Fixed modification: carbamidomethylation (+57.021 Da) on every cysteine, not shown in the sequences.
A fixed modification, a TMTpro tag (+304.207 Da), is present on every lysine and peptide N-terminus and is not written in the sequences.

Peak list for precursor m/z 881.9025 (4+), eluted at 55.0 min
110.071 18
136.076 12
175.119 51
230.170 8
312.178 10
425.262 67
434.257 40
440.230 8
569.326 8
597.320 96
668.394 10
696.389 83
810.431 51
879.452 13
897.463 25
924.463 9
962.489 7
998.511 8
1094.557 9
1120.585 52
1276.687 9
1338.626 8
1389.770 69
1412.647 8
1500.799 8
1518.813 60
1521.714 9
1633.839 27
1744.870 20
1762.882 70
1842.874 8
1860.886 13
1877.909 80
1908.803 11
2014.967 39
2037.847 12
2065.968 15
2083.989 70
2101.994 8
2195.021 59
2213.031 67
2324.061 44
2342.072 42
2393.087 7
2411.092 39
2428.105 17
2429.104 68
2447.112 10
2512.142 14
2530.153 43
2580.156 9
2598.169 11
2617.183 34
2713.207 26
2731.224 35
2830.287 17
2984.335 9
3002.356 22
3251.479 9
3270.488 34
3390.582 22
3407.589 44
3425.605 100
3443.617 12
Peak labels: 175.119 -> y1, 312.178 -> y2, 425.262 -> y3, 924.463 -> y7, 1120.585 -> y9, 1276.687 -> y10, 1389.770 -> y11, 1518.813 -> y12, 1633.839 -> y13, 1762.882 -> y14, 1877.909 -> y15, 2014.967 -> y16, 434.257 -> b1, 597.320 -> b2, 696.389 -> b3, 810.431 -> b4, 897.463 -> b5, 998.511 -> b6, 1500.799 -> y12-H2O, 1744.870 -> y14-H2O, 1860.886 -> y15-NH3, 2083.989 -> y17-H3PO4, 2213.031 -> y18-H3PO4, 2342.072 -> y19-H3PO4, 2429.104 -> y20-H3PO4, 2530.153 -> y21-H3PO4, 2617.183 -> y22-H3PO4, 2731.224 -> y23-H3PO4, 2830.287 -> y24-H3PO4, 879.452 -> b5-H2O, 1412.647 -> b10-H3PO4, 1908.803 -> b14-H3PO4, 2037.847 -> b15-H3PO4, 3002.356 -> b23-H3PO4, 569.326 -> a2, 668.394 -> a3, 110.071 -> imm(H), 136.076 -> imm(Y)
Candidate peptides: {"EYVNSTSEES(+79.97)HDEDEIRPVQQQDLHR": 0.90, "EYVNSTS(+79.97)EESHDEDEIRPVQQQDLHR": 0.10}
Chemical formula: C137[13C]7H224N41[15N]2O58P | Theoretical neutral mass: 3523.5814 Da | Mass error: -0.1 ppm | Intensity explained: 72% | Bonds covered: 18 of 25 | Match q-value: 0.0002 | Protein: Outer mitochondrial transmembrane helix translocase (Atad1, Q9D5T0) | Precursor neutral mass: 3523.581 Da | Stretches of unproven order: S7-S10, P18-V19, Q20-D23

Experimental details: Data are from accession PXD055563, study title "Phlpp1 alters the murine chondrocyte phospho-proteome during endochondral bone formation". The sample material stems from Mus musculus. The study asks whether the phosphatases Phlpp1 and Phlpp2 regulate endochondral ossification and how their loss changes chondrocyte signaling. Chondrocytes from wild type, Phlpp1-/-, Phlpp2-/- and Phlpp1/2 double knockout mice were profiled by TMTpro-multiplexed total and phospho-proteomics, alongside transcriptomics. Protease for the digest: trypsin. Spectrometer: Orbitrap Fusion Lumos.